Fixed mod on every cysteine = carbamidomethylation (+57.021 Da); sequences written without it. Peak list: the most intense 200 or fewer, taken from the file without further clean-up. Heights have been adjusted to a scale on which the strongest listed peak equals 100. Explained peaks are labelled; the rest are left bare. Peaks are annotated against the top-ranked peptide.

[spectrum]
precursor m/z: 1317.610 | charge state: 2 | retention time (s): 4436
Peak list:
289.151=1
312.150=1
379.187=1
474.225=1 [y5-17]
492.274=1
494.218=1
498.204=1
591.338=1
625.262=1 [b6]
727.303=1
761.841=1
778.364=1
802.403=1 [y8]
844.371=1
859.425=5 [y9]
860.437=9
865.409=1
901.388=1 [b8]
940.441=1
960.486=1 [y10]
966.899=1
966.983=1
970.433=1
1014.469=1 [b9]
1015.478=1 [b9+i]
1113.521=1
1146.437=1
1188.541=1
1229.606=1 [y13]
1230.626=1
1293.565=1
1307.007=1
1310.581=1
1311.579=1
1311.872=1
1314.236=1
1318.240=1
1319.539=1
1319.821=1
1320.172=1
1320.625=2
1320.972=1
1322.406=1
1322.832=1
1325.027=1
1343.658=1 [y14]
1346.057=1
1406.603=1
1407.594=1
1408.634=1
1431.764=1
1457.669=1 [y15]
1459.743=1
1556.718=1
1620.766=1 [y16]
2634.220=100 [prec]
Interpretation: SMSGYVFELYNNPATTGPDVTTGGR
Posterior probability: 60%
Also possible: something else (prob. 40%)
Neutral mass: 2633.205 Da

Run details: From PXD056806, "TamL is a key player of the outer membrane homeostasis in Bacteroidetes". This one is from Flavobacterium johnsoniae. Conditions of this sample: medium: CYE medium. Proteolysis: trypsin. Measured on timsTOF Pro.